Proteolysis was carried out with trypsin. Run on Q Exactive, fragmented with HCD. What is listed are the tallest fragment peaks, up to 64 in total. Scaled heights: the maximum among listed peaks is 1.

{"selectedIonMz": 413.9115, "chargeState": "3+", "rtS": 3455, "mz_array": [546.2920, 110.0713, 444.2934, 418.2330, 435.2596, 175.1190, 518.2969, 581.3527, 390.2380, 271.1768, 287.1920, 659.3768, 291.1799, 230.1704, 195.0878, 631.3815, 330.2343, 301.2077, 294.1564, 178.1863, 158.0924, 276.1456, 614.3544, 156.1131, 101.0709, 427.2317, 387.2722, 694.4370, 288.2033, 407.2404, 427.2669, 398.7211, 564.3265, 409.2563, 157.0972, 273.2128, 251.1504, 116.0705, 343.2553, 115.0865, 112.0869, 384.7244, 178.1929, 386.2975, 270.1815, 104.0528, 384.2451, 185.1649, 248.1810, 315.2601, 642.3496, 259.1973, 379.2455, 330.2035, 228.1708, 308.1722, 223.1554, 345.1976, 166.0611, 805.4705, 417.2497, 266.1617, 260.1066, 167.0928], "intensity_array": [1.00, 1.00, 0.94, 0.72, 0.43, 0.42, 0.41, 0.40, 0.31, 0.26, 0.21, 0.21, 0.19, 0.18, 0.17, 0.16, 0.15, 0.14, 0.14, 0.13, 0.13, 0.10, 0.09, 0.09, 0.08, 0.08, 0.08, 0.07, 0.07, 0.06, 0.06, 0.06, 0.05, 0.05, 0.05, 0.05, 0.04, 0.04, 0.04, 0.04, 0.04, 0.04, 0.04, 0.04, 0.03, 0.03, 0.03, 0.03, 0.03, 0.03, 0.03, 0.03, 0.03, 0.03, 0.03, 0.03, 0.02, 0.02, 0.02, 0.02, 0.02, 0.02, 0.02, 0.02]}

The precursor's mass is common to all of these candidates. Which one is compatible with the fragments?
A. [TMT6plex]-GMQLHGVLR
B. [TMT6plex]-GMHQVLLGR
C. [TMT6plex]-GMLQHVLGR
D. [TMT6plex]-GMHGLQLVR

A
The number of matched b and y ions is 13 for A, 3 for B, 8 for C and 5 for D.

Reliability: 0.99
Peak labels: 101.07 immonium Q, 104.05 immonium M, 110.07 immonium H, 112.09 immonium R-NH3, 157.10 internal GV, 158.09 y1-NH3, 167.09 internal HG-CO, 175.12 y1, 195.09 internal HG, 223.16 internal LH-CO, 230.17 cleaved tag, 251.15 internal LH, 259.20 a1, 260.11 internal MQ, 270.18 internal GVL, 271.18 y2-NH3, 287.19 b1, 288.20 y2, 291.18 y5++, 294.16 internal HGV, 308.17 internal LHG, 387.27 y3, 390.24 a2, 398.72 b5++, 407.24 internal LHGV, 418.23 b2, 427.23 b6++, 427.27 y4-NH3, 444.29 y4, 518.30 a3, 546.29 b3, 564.33 y5-NH3, 581.35 y5, 631.38 a4, 642.35 b4-NH3, 659.38 b4, 694.44 y6, 805.47 y7-NH3